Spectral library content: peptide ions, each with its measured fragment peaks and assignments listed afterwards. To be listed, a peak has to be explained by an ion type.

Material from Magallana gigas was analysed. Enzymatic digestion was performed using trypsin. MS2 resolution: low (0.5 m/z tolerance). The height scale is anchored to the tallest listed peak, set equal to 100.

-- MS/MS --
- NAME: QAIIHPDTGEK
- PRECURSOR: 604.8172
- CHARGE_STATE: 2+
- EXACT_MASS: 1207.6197
> 434.3:7 <y4>
> 531.3:5 <y5-18>
> 532.3:2 <y5-18 13C>
> 546.3:7 <b5-17>
> 547.3:2 <b5-17 13C>
> 595.6:100 <prec-18^2>
> 646.3:11 <y6>
> 647.3:2 <y6 13C>
> 783.3:9 <y7>
> 784.3:4 <y7 13C>
> 896.3:5 <y8>
> 897.4:2 <y8 13C>
ID confidence: high

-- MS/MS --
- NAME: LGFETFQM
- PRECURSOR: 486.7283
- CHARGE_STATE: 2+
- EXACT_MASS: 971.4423
> 150.1:4 <y1>
> 260.2:5 <y2-18>
> 278.2:9 <y2>
> 318.4:2 <b3>
> 408.2:3 <y3-17>
> 425.3:18 <y3>
> 447.3:23 <b4>
> 477.8:100 <prec-18^2>
> 509.3:5 <y4-17>
> 526.2:22 <y4>
> 530.3:7 <b5-18>
> 548.3:18 <b5>
> 677.3:6 <b6-18>
> 695.3:19 <b6>
> 805.5:4 <b7-18>
> 823.5:41 <b7>
ID confidence: high

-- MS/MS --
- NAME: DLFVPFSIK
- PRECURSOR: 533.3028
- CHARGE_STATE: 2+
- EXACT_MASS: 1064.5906
> 201.1:22 <a2>
> 229.1:26 <b2>
> 330.3:2 <y3-17>
> 358.3:3 <b3-18>
> 376.3:34 <b3>
> 377.3:5 <b3 13C>
> 419.4:12 <y7^2>
> 447.3:4 <a4>
> 457.3:4 <b4-18>
> 475.3:40 <b4>
> 524.3:12 <prec-18^2>
> 591.4:77 <y5>
> 592.4:18 <y5 13C>
> 690.5:51 <y6>
> 691.5:15 <y6 13C>
> 806.5:1 <b7>
> 837.5:100 <y7>
> 838.5:34 <y7 13C>
ID confidence: high

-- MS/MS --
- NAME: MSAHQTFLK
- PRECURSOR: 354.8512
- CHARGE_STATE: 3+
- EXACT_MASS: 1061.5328
> 387.5:4 <y6^2>
> 422.9:12 <y7^2>
> 466.4:100 <y8^2>
ID confidence: fairly high

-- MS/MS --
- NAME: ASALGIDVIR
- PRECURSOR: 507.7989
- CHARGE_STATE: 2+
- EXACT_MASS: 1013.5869
> 175.1:3 <y1>
> 212.1:13 <b3-18>
> 230.2:8 <b3>
> 288.3:9 <y2>
> 315.3:18 <a4>
> 343.3:33 <b4>
> 372.2:3 <a5>
> 382.3:3 <b5-18>
> 387.3:8 <y3>
> 388.4:2 <y3 13C>
> 400.3:13 <b5>
> 401.4:2 <b5 13C>
> 428.8:14 <y8^2>
> 472.4:3 <y9^2>
> 495.3:8 <b6-18>
> 496.4:2 <b6-18 13C>
> 498.9:35 <prec-18^2>
> 502.3:32 <y4>
> 503.4:2 <y4 13C>
> 615.4:18 <y5>
> 616.4:3 <y5 13C>
> 628.4:4 <b7>
> 629.6:2 <b7 13C>
> 672.4:100 <y6>
> 673.5:41 <y6 13C>
> 709.5:4 <b8-18>
> 710.5:2 <b8-18 13C>
> 727.4:6 <b8>
> 728.5:2 <b8 13C>
> 785.6:16 <y7>
> 786.5:10 <y7 13C>
> 840.5:6 <b9>
> 841.6:2 <b9 13C>
> 856.6:10 <y8>
> 857.6:5 <y8 13C>
ID confidence: high